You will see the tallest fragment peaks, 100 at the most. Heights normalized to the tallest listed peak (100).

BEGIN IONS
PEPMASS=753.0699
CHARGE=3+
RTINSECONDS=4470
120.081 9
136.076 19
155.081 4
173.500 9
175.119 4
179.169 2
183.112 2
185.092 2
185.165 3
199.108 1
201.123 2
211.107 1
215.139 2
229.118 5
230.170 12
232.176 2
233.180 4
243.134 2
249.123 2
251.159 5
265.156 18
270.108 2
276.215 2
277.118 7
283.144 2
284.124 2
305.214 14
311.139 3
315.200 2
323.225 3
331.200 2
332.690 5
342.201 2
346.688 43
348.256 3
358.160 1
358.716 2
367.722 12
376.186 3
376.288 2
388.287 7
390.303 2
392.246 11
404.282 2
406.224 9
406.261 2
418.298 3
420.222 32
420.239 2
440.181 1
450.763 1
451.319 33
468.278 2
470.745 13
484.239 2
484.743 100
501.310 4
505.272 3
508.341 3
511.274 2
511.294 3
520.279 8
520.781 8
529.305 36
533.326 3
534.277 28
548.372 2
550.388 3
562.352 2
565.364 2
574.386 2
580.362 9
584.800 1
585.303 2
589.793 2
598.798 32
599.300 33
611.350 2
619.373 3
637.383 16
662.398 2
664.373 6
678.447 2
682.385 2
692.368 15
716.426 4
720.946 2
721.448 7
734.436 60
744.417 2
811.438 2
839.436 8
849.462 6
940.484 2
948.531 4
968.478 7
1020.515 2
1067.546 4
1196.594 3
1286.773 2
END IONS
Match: [+304.2071]-SHYFEVEIVDPGEK[+304.2071]
Probability correct: 99%
Alternative assignments: nothing close
Modifications: a TMTpro tag on the N-terminus and a TMTpro tag on K14 | Molecular formula: C91[13C]14H159N19[15N]4O31 | Error: -2.0 ppm | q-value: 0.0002
Identified fragments: 120.081 [imm F], 136.076 [imm Y], 155.081 [internal-PG], 201.123 [internal-EV-CO], 211.107 [internal-EV-H2O], 215.139 [internal-EI-CO], 229.118 [internal-EV], 243.134 [internal-EI], 249.123 [internal-FE-CO], 265.156 [b2^2], 270.108 [internal-DPG], 277.118 [internal-FE], 283.144 [internal-YF-CO], 284.124 [internal-PGE], 305.214 [intact tag], 311.139 [internal-YF], 342.201 [internal-VEI], 346.688 [b3^2], 358.160 [internal-EVE], 358.716 [y4-H2O^2], 367.722 [y4^2], 376.186 [internal-FEV], 392.246 [b1], 420.222 [b4^2], 440.181 [internal-YFE], 451.319 [y1], 484.743 [b5^2], 501.310 [a2], 511.294 [b2-H2O], 529.305 [b2], 534.277 [b6^2], 562.352 [y2-H2O], 580.362 [y2], 589.793 [b7-H2O^2], 598.798 [b7^2], 599.300 [b7^2 isotope], 619.373 [y3-H2O], 637.383 [y3], 664.373 [a3], 692.368 [b3], 716.426 [y4-H2O], 734.436 [y4], 811.438 [a4], 839.436 [b4], 849.462 [y5], 940.484 [a5], 948.531 [y6], 968.478 [b5], 1067.546 [b6], 1196.594 [b7]

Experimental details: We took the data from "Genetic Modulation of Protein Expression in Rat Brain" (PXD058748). organism=Rattus norvegicus. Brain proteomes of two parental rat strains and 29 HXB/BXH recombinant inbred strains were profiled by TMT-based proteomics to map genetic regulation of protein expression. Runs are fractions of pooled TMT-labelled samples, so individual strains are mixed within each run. Recorded for this sample: material: whole brain. Digestion protease: trypsin. Instrument used: Orbitrap Fusion. Fragmentation used: HCD.